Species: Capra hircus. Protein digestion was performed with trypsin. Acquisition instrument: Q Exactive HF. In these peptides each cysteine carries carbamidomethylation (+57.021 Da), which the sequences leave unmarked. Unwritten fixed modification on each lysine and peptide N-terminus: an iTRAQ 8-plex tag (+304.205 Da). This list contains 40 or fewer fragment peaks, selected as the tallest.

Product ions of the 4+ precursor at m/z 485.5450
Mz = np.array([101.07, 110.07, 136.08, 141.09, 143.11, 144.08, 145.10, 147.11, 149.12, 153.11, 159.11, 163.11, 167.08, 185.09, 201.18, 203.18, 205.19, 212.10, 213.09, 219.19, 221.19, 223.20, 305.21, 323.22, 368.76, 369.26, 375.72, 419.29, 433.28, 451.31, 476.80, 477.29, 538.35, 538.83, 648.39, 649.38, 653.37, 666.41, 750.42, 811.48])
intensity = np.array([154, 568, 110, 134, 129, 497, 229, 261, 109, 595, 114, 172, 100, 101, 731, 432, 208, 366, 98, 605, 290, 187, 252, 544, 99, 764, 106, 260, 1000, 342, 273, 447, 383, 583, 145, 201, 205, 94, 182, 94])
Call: KQPNLPDSK [near certain, 99%]
Modifications: only the fixed ones | Elemental formula: C65[13C]21H147N22[15N]3O24 | Calculated mass: 1938.1666 Da | Precursor error: -8.1 ppm
What each peak is:
immonium Q: 101.07
intact tag: 305.21
b1 2+: 369.26
y4 2+: 375.72
b2 2+: 433.28
y1: 451.31
y2: 538.35
b4 2+: 538.83
y3: 653.37
y4: 750.42